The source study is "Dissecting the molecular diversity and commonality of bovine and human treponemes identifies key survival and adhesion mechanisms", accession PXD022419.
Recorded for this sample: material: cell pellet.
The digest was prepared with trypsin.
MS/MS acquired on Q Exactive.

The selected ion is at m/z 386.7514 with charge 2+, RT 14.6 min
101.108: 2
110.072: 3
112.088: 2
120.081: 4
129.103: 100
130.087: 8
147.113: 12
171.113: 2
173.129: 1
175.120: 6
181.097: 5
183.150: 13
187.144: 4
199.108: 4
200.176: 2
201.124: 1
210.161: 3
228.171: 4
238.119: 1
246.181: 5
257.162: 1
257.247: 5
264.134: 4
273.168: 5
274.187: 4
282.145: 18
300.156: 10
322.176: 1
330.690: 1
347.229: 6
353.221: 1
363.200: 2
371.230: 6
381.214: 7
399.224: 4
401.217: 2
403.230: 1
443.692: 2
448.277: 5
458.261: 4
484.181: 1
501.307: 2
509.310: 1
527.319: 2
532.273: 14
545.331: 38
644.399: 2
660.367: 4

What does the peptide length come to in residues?
7 residues long.

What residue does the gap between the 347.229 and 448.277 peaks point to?
It works out to 101.048, which fits threonine (T) (residue mass 101.048).

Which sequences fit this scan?
KVPTTVK (99%)

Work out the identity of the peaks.
y1-H2O 129.103, y5 545.331, internal PTT-H2O 282.145, y1 147.113, internal PTT 300.156, y1-NH3 130.087, y3 347.229, y2 246.181, y4 448.277, y5^2 273.168, b2 228.171, internal VPTT 399.224, b2-H2O 210.161, b5 527.319, a2 200.176, y6 644.399, a1 101.108, b5-H2O 509.310